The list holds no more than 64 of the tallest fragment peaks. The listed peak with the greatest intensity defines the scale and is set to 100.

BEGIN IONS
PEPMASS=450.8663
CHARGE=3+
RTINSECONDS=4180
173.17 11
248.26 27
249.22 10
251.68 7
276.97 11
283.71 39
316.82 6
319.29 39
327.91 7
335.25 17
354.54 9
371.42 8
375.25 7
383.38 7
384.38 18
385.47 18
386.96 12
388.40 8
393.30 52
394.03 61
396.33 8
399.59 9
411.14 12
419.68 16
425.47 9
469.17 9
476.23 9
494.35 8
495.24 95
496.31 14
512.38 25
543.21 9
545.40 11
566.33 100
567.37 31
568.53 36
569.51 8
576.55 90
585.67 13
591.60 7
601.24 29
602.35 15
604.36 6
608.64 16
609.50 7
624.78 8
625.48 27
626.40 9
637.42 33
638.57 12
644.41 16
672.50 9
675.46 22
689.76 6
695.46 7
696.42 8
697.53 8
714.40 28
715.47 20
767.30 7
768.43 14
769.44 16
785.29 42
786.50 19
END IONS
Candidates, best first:
- QLDEDLAAC[Carbamidomethyl]C[Carbamidomethyl]R 99%
Modified residues: carbamidomethylation on C9 and carbamidomethylation on C10
Formula: C52H87N17O21S2
Precursor mass error: +4.9 ppm
Explained intensity: 45%
Observed mass: 1349.577 Da
Order not shown by the fragments: Q1-D5, C10-R11
Assigned peaks: 335.25 is y2 +C[Carbamidomethyl]R | 495.24 is y3 +C[Carbamidomethyl] | 248.26 is y3^2 | 566.33 is y4 +A | 283.71 is y4^2 | 637.42 is y5 +A | 319.29 is y5^2 | 601.24 is b5 | 714.40 is b6 +L | 785.29 is b7 +A | 393.30 is b7^2 | 496.31 is y3 iso1 | 567.37 is y4 iso1 | 602.35 is b5 iso1 | 638.57 is y5 iso1

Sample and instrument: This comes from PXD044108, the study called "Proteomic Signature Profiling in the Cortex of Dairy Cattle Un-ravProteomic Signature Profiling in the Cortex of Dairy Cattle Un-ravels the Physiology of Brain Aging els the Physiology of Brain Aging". The sample was obtained from Bos taurus. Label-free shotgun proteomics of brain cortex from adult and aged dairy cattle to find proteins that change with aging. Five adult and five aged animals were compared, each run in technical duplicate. Sample conditions: material: brain cortex; health: healthy; treatment: adult (7-12 years). Protein digestion was performed with trypsin. Spectra were recorded on LTQ Orbitrap using CID fragmentation. The fragment scans are low resolution (about ±0.5 m/z).